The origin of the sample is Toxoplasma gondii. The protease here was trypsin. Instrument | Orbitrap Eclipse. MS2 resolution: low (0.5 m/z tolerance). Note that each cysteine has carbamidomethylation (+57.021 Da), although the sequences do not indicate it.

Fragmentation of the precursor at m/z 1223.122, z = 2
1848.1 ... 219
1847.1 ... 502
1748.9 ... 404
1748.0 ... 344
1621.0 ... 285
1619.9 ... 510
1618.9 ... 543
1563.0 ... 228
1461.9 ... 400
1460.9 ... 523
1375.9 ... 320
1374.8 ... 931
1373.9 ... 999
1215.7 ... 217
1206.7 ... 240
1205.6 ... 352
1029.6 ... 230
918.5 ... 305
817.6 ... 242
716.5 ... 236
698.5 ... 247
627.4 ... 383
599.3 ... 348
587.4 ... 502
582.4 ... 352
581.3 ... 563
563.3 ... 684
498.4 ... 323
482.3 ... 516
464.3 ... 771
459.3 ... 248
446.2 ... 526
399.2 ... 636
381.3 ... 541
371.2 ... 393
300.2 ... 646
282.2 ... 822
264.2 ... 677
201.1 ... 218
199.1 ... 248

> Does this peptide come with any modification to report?
No, nothing to report.

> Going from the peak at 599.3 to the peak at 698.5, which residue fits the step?
Gap 99.2: valine (V), residue mass 99.1.

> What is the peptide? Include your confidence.
  EAPTTVVEGTSPASAETTEKNVVK (0.99)

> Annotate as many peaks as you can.
459.3 [y4] | 587.4 [y5] | 716.5 [y6] | 817.6 [y7] | 918.5 [y8] | 1205.6 [y11] | 1373.9 [y13] | 1460.9 [y14] | 1618.9 [y16] | 1748.0 [y17] | 1847.1 [y18] | 201.1 [b2] | 399.2 [b4] | 599.3 [b6] | 698.5 [b7] | 1029.6 [y9-H2O] | 381.3 [b4-H2O] | 482.3 [b5-H2O] | 581.3 [b6-H2O] | 371.2 [a4] | 1206.7 [y11 iso1] | 1374.8 [y13 iso1] | 1461.9 [y14 iso1] | 1619.9 [y16 iso1] | 1748.9 [y17 iso1] | 1848.1 [y18 iso1]

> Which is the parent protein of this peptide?
Uncharacterized protein (TGME49_234270, S8GEH3), residues 1802 to 1825.

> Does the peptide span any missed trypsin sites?
1 found, after K20.